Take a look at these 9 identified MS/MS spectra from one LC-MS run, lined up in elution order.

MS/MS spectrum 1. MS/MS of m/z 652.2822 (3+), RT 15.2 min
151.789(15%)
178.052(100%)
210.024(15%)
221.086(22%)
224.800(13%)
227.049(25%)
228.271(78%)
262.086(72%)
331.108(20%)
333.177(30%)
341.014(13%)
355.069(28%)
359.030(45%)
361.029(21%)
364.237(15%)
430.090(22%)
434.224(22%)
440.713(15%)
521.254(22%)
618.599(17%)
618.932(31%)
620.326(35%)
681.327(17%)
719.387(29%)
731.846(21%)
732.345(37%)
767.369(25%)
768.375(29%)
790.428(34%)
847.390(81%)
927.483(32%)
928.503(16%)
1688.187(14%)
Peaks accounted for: y3 +GEK (333.177), y4 +T (434.224), y5 +S (521.254), y6 +V (620.326), y7 +V (719.387), y8 +A (790.428), y9 +H (927.483), y12²⁺ +C[Carbamidomethyl]HH (681.327), y13²⁺ +T (731.846), y14²⁺ +A (767.369), y15²⁺ +C[Carbamidomethyl] (847.390), y16³⁺ +C[Carbamidomethyl] (618.599), b2 +TC[Carbamidomethyl] (262.086), y16³⁺ iso1 (618.932)
First choice: TC[Carbamidomethyl]C[Carbamidomethyl]ATC[Carbamidomethyl]HHHAVVSTGEK
Conf.: 0.99
Precursor mass error: +0.2 ppm; Matched intensity: 46%; Bonds covered: 12 of 16; Observed mass: 1953.825 Da; Stretches of unproven order: C6-H8, G15-K17

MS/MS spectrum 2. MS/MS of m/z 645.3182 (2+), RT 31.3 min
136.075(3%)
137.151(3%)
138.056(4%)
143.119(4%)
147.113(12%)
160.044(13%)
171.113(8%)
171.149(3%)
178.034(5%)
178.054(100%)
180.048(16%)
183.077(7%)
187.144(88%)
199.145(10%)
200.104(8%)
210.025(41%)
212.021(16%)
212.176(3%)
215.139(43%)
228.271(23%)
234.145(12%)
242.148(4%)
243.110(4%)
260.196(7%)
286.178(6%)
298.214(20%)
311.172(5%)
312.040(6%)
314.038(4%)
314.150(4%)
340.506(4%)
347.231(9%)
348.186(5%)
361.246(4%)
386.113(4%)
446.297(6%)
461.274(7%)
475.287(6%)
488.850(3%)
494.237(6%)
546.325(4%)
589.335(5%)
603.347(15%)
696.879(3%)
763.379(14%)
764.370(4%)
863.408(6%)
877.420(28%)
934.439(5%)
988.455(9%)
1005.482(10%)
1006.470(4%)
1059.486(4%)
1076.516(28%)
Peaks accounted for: y1 +K (147.113), y2 +S (234.145), y3 +N (348.186), y4 +L (461.274), y6 +GA (589.335), y8 +C[Carbamidomethyl]N (863.408), y9 +A (934.439), b2 +LG (171.113), b3 +A (242.148), a2 (143.119)
First choice: LGANAC[Carbamidomethyl]NGALNSK
Conf.: 0.90
Precursor mass error: +1.9 ppm; Matched intensity: 10%; Bonds covered: 9 of 12; Observed mass: 1288.622 Da; Stretches of unproven order: L1-G2, C6-N7, G8-A9

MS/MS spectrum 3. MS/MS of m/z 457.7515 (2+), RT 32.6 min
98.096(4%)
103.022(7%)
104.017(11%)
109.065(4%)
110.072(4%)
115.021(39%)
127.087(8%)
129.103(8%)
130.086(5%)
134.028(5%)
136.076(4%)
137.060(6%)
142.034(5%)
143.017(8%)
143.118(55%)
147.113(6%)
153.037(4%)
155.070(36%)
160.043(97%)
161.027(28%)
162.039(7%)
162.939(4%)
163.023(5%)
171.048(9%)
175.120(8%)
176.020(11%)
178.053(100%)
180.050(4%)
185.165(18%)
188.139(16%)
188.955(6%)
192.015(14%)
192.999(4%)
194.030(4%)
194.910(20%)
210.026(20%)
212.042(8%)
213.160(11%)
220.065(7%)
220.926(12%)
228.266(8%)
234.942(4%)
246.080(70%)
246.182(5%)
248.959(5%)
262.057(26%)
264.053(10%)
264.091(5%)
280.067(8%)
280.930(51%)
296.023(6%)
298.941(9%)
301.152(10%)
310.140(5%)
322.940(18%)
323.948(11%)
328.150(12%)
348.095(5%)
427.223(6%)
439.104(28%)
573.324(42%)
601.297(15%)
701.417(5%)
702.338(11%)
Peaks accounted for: y1 +R (175.120), y5 (601.297), y5²⁺ (301.152), y6 +T (702.338), b2 +VL (213.160), a2 (185.165)
First choice: VLTPEEAR
Conf.: 0.90
Precursor mass error: +1.7 ppm; Matched intensity: 7%; Bonds covered: 3 of 7; Observed mass: 913.488 Da; Stretches of unproven order: V1-L2, P4-A7

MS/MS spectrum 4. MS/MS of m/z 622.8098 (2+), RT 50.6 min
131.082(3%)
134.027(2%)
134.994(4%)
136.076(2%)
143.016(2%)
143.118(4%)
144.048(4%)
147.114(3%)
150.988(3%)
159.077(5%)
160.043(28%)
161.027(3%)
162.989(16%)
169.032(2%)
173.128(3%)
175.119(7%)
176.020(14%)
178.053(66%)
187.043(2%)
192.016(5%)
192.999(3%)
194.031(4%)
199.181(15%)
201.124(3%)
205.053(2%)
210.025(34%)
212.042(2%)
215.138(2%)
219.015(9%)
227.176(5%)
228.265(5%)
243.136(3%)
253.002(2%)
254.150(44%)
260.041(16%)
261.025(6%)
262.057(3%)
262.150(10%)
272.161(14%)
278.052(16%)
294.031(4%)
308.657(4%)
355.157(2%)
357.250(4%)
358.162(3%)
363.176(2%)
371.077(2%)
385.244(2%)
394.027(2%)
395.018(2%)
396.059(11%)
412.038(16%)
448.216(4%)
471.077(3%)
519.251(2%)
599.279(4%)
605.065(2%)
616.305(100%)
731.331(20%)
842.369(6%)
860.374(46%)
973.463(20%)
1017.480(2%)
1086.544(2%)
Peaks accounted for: y1 +R (175.119), y2 +S (262.150), y4 +GE (448.216), y5 +A (519.251), y6 +P (616.305), y6²⁺ (308.657), y7 +D (731.331), y8 +E (860.374), y9 +I (973.463), y10 +L (1086.544), b2 +AS (159.077), b3 +L (272.161), b4 +I (385.244), y6-NH3 (599.279), y8-H2O (842.369), b3-H2O (254.150), a2 (131.082), a4 (357.250), internal-SL-CO (173.128), internal-LI-CO (199.181), internal-SL (201.124), internal-IE-CO (215.138), internal-LI (227.176), internal-IE (243.136), internal-IED (358.162)
First choice: ASLIEDPAGESR
Conf.: 0.99
Precursor mass error: +0.5 ppm; Matched intensity: 52%; Bonds covered: 9 of 11; Observed mass: 1243.605 Da; Stretches of unproven order: A1-S2, G9-E10

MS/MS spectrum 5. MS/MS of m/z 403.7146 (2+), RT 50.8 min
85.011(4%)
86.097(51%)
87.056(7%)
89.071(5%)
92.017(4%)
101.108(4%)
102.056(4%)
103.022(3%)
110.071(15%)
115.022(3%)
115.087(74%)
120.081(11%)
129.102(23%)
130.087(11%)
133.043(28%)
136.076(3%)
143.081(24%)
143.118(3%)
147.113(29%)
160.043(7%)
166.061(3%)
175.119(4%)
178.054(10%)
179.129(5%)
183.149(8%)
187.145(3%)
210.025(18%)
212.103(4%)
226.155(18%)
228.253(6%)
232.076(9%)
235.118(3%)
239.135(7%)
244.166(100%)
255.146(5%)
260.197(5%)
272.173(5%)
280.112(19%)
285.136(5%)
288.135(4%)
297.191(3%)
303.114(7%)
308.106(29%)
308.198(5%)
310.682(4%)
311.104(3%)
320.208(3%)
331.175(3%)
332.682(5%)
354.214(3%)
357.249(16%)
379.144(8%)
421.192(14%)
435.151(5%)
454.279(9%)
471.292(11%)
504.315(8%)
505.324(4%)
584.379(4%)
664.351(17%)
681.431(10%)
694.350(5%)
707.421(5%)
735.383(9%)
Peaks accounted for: y1 +K (147.113), y2 +P (244.166), y3 +L (357.249), y4 +F (504.315), y5 +C[Carbamidomethyl] (664.351), y5²⁺ (332.682), y6 +A (735.383), b2 +AA (143.081), b3 +C[Carbamidomethyl] (303.114), y1-H2O (129.102), y1-NH3 (130.087), y2-H2O (226.155), a2 (115.087), internal-AC[Carbamidomethyl] (232.076), internal-C[Carbamidomethyl]F-CO (280.112), internal-C[Carbamidomethyl]F (308.106), internal-AC[Carbamidomethyl]F (379.144), internal-C[Carbamidomethyl]FL (421.192), imm L/I (86.097), imm K (101.108), imm F (120.081), imm C(cam) (133.043)
First choice: AAC[Carbamidomethyl]FLPK
Conf.: 0.99
Precursor mass error: -1.2 ppm; Matched intensity: 69%; Bonds covered: 6 of 6; Observed mass: 805.415 Da; Stretches of unproven order: none

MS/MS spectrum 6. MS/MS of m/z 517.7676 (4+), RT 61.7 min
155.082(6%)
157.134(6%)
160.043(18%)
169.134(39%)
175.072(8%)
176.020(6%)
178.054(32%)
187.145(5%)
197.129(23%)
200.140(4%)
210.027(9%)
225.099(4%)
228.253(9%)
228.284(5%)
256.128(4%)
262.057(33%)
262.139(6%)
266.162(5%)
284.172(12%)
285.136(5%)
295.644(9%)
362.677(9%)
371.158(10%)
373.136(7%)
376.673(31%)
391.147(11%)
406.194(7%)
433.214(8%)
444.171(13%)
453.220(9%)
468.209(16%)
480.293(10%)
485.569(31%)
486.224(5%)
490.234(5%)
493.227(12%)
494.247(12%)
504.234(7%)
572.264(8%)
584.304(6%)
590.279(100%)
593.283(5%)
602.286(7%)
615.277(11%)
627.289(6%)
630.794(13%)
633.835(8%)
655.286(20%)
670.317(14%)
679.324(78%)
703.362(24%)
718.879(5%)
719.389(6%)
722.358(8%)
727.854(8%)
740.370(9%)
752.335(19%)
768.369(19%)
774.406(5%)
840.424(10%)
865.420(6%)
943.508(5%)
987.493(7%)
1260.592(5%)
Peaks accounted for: y2 +HK (284.172), y4 +PV (480.293), y8 (943.508), y10²⁺ +SH (584.304), y11²⁺ +V (633.835), y13²⁺ +AV (718.879), b2 +SS (175.072), b4 +DT (391.147), b5 +L (504.234), y2-H2O (266.162), y14-NH3²⁺ (774.406), b4-H2O (373.136), b5-H2O (486.224)
First choice: SSDTLQAVVSHTQYAPVHK
Conf.: 0.90
Precursor mass error: +1.3 ppm; Matched intensity: 11%; Bonds covered: 9 of 18; Observed mass: 2067.041 Da; Stretches of unproven order: D3-T4, A7-V8, S10-H11, T12-A15, P16-V17, H18-K19

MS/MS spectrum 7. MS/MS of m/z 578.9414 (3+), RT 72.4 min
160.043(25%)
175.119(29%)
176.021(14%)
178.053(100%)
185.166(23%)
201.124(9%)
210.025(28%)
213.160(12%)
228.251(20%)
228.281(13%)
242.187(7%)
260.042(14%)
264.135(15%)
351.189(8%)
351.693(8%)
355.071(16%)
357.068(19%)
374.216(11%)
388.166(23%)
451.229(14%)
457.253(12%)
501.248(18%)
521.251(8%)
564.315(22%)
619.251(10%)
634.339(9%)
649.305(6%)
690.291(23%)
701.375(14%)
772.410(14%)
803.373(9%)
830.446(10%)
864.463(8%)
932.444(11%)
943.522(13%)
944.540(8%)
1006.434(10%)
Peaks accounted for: y1 +R (175.119), y3 +FE (451.229), y4 +L (564.315), y5 +H (701.375), y5²⁺ (351.189), y6 +A (772.410), y7 +C[Carbamidomethyl] (932.444), b5 (619.251), b6 +A (690.291), b7 +L (803.373)
First choice: RSDMEALC[Carbamidomethyl]AHLFER
Conf.: 0.99
Precursor mass error: +2.7 ppm; Matched intensity: 25%; Bonds covered: 8 of 13; Observed mass: 1733.802 Da; Stretches of unproven order: R1-E5, F12-E13

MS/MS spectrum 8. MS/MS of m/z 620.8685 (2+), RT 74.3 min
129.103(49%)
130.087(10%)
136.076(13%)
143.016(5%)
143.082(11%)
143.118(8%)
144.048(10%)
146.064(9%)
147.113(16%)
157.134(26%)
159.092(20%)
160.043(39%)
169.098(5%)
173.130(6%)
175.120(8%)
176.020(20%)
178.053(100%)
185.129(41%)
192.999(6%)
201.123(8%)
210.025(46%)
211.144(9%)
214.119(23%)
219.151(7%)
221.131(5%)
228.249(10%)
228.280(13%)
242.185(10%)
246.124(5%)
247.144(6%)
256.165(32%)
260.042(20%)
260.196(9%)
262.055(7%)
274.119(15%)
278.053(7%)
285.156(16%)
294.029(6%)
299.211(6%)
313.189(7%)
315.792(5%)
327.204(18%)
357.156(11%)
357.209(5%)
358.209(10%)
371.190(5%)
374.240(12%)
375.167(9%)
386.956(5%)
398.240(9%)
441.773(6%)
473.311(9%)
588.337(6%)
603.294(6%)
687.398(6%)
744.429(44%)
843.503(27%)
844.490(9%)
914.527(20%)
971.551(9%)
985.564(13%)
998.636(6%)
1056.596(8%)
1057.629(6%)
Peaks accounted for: y1 +K (147.113), y2 +L (260.196), y3 +N (374.240), y4 +V (473.311), y5 +D (588.337), y6 +V (687.398), y7 +G (744.429), y8 +V (843.503), y9 +A (914.527), y10 +A (985.564), y11 +A (1056.596), b2 +LA (185.129), b3 +A (256.165), b4 +A (327.204), b5 +A (398.240), y1-H2O (129.103), y1-NH3 (130.087), y2-H2O (242.185), y3-NH3 (357.209), a2 (157.134), internal-AAA (214.119), internal-AAAA (285.156), internal-AAAV (313.189), internal-VGVD (371.190)
First choice: LAAAAVGVDVNLK
Conf.: 0.99
Precursor mass error: +3.0 ppm; Matched intensity: 45%; Bonds covered: 11 of 12; Observed mass: 1239.722 Da; Stretches of unproven order: L1-A2

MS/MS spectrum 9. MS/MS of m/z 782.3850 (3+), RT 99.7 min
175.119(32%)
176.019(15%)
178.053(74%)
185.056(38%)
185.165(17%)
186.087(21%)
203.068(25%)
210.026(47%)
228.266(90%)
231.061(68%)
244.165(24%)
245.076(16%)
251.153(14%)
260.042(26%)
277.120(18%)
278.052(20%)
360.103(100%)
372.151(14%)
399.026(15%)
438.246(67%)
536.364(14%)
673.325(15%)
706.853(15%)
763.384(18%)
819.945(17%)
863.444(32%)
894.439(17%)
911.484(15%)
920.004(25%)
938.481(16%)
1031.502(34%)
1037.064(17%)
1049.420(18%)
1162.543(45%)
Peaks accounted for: y4 (438.246), y8 (894.439), y9 +H (1031.502), y10 +M (1162.543), y12²⁺ +HI (706.853), y13²⁺ +L (763.384), y15²⁺ +SL (863.444), y16²⁺ +L (920.004), b2 +DD (231.061), b3 +E (360.103), y16-NH3²⁺ (911.484), a2 (203.068), internal-DE (245.076), internal-EF (277.120)
First choice: DDEFLSLLHIMHNNDIPGHK
Conf.: 0.99
Precursor mass error: +2.6 ppm; Matched intensity: 48%; Bonds covered: 10 of 19; Observed mass: 2344.133 Da; Stretches of unproven order: S6-L7, H9-I10, N13-I16, P17-K20

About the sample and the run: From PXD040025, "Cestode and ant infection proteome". The sample was taken from Temnothorax nylanderi. The study asks how the cestode Anomotaenia brevis changes its ant intermediate host Temnothorax nylanderi, which lives longer and changes behaviour and colour when infected. Haemolymph proteomes of infected ants and uninfected ants were compared to find parasite-secreted proteins and shifts in host proteins. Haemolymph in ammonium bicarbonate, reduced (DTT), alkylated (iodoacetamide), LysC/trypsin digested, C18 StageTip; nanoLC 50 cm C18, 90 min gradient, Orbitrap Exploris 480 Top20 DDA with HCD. Digestion: trypsin. Frag. method: HCD.